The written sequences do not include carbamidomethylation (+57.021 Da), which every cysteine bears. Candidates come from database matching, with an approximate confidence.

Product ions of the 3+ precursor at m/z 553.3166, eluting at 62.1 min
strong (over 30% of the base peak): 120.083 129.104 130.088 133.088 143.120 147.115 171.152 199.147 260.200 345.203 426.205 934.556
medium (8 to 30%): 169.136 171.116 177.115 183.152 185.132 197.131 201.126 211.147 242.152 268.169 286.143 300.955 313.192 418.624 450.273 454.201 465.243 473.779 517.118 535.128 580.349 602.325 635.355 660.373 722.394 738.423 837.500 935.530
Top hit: VVNPLGIPIDGLGEIK, carrying an aluminium ion in place of three protons (+23.958 Da) at an undetermined site
Match confidence: 0.40
Fragment matches:
129.104  y1-H2O
130.088  y1-NH3
147.115  y1
171.152  a2
199.147  b2
260.200  y2
268.169  internal PLG
313.192  b3
580.349  b6

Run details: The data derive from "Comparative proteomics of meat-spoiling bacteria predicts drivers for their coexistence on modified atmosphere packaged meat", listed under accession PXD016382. Experimental condition: material: bacterial cells; medium: meat simulation medium; time: exponential growth phase. Proteolysis was carried out with trypsin. Instrument: Q Exactive HF-X, HCD.